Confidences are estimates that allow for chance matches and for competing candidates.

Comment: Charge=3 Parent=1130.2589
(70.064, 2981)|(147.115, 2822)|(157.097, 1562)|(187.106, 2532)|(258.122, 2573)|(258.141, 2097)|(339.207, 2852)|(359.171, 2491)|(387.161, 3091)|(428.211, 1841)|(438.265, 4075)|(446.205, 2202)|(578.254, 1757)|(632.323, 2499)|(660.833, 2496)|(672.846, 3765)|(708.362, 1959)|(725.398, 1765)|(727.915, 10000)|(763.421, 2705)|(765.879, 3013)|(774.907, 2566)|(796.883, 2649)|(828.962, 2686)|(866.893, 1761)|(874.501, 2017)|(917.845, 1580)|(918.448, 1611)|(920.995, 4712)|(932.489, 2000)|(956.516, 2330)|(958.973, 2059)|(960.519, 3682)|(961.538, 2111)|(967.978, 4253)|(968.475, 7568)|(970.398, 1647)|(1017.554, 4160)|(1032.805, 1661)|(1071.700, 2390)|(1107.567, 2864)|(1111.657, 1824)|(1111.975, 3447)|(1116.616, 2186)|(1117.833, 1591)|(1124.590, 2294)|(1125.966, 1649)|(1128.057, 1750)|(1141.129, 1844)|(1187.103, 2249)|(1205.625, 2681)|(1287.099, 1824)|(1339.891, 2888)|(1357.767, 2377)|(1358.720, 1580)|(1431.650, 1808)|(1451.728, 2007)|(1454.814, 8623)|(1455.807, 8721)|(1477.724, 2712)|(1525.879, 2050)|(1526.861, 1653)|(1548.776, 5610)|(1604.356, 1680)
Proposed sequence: IDQAHPVGVTSVSWAPSMAPGALVGSGLTDLVQK - strong, 90%
Mass error: +1.5 ppm
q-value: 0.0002
Order not shown by the fragments: I1-A4, H5-W14, P16-S17, G21-L23, S26-D30, L31-Q33
Marked peaks:
- 147.115: y_1 +K
- 960.519: y_9
- 1017.554: y_10 +G
- 1116.616: y_11 +V
- 1357.767: y_14 +GAL
- 1454.814: y_15 +P
- 727.915: y_15++
- 1525.879: y_16 +A
- 763.421: y_16++
- 828.962: y_17++ +M
- 920.995: y_19++ +PS
- 956.516: y_20++ +A
- 428.211: b_4
- 1477.724: b_14
- 1548.776: b_15 +A
- 774.907: b_15++
- 967.978: b_19++
- 1451.728: b_30++
- 258.141: y_2-NH3
- 765.879: b_15-H2O++
- 958.973: b_19-H2O++
- 1128.057: b_23-H2O++
- 1124.590: precursor-NH3+++
- 157.097: VG internal
- 187.106: SV internal
- 258.122: WA internal
- 70.064: imm P
- 968.475: b_19++ isotope
- 1455.807: y_15 isotope

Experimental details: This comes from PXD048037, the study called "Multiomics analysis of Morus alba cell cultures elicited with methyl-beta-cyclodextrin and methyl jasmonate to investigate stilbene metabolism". The sample originates from Morus alba. Sample conditions: material: suspension culture cells; extract: total protein, phenol extraction, tryptic digest; treatment: control (unelicited); time: 24 h. The sample was digested using trypsin. For these measurements the instrument was 6550 iFunnel Q-TOF LC/MS and fragmentation was done by CID.